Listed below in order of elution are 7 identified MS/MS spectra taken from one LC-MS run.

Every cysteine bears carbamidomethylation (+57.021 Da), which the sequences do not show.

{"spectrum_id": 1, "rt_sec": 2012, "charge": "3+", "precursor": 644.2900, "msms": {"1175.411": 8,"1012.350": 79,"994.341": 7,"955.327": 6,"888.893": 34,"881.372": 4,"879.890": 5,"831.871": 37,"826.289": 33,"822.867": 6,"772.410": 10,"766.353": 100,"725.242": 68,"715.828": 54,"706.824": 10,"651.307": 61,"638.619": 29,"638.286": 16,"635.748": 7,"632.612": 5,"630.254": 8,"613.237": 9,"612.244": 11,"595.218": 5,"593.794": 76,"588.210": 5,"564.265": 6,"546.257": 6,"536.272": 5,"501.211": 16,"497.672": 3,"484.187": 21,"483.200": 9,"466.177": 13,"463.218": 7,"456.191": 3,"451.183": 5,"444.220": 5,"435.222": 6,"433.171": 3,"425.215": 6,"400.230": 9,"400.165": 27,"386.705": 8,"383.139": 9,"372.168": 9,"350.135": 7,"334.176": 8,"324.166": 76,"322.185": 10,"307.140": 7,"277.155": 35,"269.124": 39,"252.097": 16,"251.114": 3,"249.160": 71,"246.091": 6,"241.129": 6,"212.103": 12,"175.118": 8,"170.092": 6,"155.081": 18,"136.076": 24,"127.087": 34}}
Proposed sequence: GPNMTEN[Deamidated]GLEDESRPQR
Match probability: 99%
Formula: C76H123N25O32S; Neutral mass: 1929.848 Da; Order not fixed by the main ion series: G1-P2, G8-E10, S13-R14, P15-Q16
Peak annotations: 766.35: y13++, 593.79: y10++, 651.31: y11++, 715.83: y12++, 269.12: b3, 831.87: y14++, 888.89: y15++, 127.09: a2, 638.62: parent-NH3+++, 400.17: b4, 484.19: b5-NH3, 155.08: b2, 638.29: parent-H2O+++, 252.10: b3-NH3, 501.21: b5, 212.10: int PN, 612.24: b6-H2O, 706.82: y12-H2O++, 322.19: y5++, 772.41: y6, 383.14: b4-NH3, 400.23: y3, 372.17: a4, 483.20: b5-H2O, 630.25: b6, 386.71: y6++, 175.12: y1, 822.87: y14-H2O++, 246.09: int NM, 241.13: a3, 444.22: y7++, 879.89: y15-H2O++, 251.11: b3-H2O

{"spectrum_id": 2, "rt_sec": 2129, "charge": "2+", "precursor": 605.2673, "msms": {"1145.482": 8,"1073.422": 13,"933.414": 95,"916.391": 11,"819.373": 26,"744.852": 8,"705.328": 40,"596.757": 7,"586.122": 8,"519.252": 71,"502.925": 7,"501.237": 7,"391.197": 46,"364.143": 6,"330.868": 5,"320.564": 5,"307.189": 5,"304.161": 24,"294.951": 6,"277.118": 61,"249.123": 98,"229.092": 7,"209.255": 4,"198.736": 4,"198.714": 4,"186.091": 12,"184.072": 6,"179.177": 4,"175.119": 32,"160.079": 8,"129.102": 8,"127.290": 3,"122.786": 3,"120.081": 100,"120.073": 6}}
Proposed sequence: FENNWQSER
Match probability: 99%
Formula: C52H72N16O18; Neutral mass: 1208.520 Da; Order not fixed by the main ion series: F1-E2
Peak annotations: 120.08: imm(F), 249.12: a2, 933.41: y7, 519.25: y4, 277.12: b2, 391.20: y3, 705.33: y5, 175.12: y1, 819.37: y6, 304.16: y2, 916.39: y7-NH3, 229.09: int NN, 501.24: y4-H2O, 596.76: parent-NH3++

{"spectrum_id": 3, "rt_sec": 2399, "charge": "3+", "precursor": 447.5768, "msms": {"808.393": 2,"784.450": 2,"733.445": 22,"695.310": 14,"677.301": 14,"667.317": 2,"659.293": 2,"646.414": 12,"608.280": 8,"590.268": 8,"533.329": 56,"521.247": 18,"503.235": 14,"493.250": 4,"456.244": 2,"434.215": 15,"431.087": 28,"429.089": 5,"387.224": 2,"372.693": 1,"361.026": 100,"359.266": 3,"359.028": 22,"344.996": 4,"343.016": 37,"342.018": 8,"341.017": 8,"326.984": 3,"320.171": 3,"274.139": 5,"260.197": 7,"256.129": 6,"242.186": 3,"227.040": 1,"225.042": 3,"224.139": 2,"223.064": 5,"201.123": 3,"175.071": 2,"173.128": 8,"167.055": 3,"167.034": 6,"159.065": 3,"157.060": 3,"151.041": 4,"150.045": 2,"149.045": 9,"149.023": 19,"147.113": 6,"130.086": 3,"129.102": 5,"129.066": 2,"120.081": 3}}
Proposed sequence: RYNSSSISSVLK
Match probability: 99%
Formula: C57H97N17O20; Neutral mass: 1339.709 Da; Order not fixed by the main ion series: R1-Y2
Peak annotations: 533.33: y5, 733.45: y7, 521.25: b4, 434.22: b3, 695.31: b6, 677.30: b6-H2O, 503.24: b4-H2O, 646.41: y6, 590.27: b5-H2O, 608.28: b5, 260.20: y2, 256.13: int SSV-H2O, 147.11: y1, 274.14: int SSV, 129.10: y1-H2O, 493.25: a4, 320.17: b2, 130.09: y1-NH3, 242.19: y2-H2O, 359.27: y3, 667.32: a6, 387.22: int ISSV, 808.39: b7

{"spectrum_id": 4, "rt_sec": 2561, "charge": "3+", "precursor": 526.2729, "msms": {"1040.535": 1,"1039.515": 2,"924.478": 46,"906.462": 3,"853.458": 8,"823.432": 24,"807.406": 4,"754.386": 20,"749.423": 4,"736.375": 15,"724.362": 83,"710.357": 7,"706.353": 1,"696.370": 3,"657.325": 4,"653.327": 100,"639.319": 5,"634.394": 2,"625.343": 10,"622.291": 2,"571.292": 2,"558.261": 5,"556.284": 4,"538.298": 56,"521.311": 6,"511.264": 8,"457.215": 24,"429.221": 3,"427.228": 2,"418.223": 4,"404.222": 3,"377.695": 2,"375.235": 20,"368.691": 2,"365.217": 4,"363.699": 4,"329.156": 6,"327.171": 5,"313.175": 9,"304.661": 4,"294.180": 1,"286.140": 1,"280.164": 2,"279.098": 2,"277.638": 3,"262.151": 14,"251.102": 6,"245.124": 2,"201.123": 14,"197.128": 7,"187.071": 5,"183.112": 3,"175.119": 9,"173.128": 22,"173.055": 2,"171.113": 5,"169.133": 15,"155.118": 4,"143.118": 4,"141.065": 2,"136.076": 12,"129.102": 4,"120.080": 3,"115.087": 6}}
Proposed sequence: GDRQPVTVADYISR
Match probability: 99%
Formula: C67H109N21O23; Neutral mass: 1575.797 Da; Order not fixed by the main ion series: G1-D2, A9-D10
Peak annotations: 724.36: y6, 538.30: y4, 823.43: y7, 457.22: b4, 173.13: int VT-CO, 375.24: y3, 754.39: b7, 736.38: b7-H2O, 169.13: int PV-CO, 201.12: int VT, 262.15: y2, 136.08: imm(Y), 175.12: y1, 853.46: b8, 197.13: int PV, 329.16: b3, 251.10: int DY-CO, 171.11: int VA, 327.17: b6++, 187.07: int AD, 143.12: int VA-CO, 418.22: b8-H2O++, 183.11: int VT-H2O, 277.64: b5++, 429.22: a4, 377.70: b7++, 279.10: int DY, 1039.52: b10, 427.23: b8++, 368.69: b7-H2O++, 245.12: y2-NH3, 173.06: b2, 706.35: y6-H2O, 286.14: int VAD

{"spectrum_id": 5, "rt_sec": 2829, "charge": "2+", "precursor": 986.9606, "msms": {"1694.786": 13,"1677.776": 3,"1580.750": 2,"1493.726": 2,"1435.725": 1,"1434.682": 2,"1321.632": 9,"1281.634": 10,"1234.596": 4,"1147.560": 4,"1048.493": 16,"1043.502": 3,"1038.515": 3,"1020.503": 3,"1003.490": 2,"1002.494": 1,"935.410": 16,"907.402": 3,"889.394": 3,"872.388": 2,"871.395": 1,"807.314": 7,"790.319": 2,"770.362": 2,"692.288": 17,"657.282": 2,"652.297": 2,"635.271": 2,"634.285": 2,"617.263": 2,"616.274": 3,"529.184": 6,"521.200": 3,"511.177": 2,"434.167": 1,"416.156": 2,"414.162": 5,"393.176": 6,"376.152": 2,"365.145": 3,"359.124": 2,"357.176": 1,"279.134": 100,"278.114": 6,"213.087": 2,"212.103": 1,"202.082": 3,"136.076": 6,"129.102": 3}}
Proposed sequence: YNSSSISSVLKDPDSNPY
Match probability: 99%
Formula: C85H129N21O33; Neutral mass: 1971.907 Da; Order not fixed by the main ion series: Y1-N2, S4-I6, P13-D14, P17-Y18
Peak annotations: 279.13: y2, 692.29: y6, 1048.49: y9, 935.41: y8, 1694.79: b16, 1281.63: b12, 1321.63: y12, 807.31: y7, 278.11: b2, 393.18: y3, 136.08: imm(Y), 414.16: int PDSN, 1147.56: y10, 1234.60: y11, 365.15: b3, 521.20: b5-H2O, 1038.52: b10, 202.08: int NS, 1020.50: b10-H2O, 213.09: int DP, 652.30: b6, 634.29: b6-H2O, 1580.75: b15, 376.15: y3-NH3, 1493.73: b14, 635.27: b6-NH3, 434.17: b4-H2O, 212.10: int NP

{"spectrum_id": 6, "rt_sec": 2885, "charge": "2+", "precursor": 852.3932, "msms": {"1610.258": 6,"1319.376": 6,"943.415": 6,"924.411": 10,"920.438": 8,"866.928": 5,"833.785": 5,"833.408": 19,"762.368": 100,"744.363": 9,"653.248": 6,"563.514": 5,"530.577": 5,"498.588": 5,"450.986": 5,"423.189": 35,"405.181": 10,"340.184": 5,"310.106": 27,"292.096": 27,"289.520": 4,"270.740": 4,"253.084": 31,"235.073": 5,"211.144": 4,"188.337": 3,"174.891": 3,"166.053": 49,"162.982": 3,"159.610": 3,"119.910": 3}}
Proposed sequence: GPSENGELSAPLELGSM[Oxidation]
Match probability: 90%
Formula: C70H114N18O29S; Neutral mass: 1702.772 Da; Order not fixed by the main ion series: G1-L8, P11-E13
Peak annotations: 762.37: y7, 166.05: y1, 423.19: y4, 253.08: y2, 292.10: y3-H2O, 310.11: y3, 833.41: y8, 924.41: b10-H2O, 405.18: y4-H2O, 744.36: y7-H2O, 920.44: y9, 653.25: b7-H2O, 340.18: int PLE, 235.07: y2-H2O, 211.14: int PL

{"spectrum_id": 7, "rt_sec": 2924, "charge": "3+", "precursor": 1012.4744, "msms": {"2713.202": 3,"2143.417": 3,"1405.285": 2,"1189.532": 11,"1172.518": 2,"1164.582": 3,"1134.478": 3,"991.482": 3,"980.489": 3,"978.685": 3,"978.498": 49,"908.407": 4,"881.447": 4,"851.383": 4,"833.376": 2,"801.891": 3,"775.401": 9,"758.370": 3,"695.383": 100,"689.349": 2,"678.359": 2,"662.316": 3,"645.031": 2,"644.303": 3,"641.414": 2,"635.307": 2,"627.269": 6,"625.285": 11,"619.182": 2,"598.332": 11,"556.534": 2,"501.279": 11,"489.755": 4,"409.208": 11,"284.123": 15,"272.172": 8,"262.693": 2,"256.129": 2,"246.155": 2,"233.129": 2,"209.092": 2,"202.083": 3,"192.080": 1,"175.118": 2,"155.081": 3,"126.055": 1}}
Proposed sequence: SNPYSLLDTSEPEPPVDSEPGEPPPASAR
Match probability: 90%
Formula: C131H199N33O50; Neutral mass: 3034.401 Da; Order not fixed by the main ion series: S1-N2, P3-L6, D8-T9, S10-E13, P14-E19, G21-E22, P25-S27
Peak annotations: 695.38: y7, 978.50: y10, 284.12: int EPG, 1189.53: b11-H2O, 598.33: y6, 501.28: y5, 409.21: int PPVD, 625.29: int PPVDSE, 775.40: b7, 881.45: y9, 489.76: y10++, 155.08: int PG, 662.32: b6, 644.30: b6-H2O, 991.48: b9, 801.89: y16++, 202.08: b2, 758.37: b7-NH3, 635.31: int PEPPVD, 689.35: int PYSLLD, 256.13: int PAS, 678.36: y7-NH3, 246.16: y2, 175.12: y1

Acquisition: Organism of origin: Homo sapiens. Fragmentation by HCD.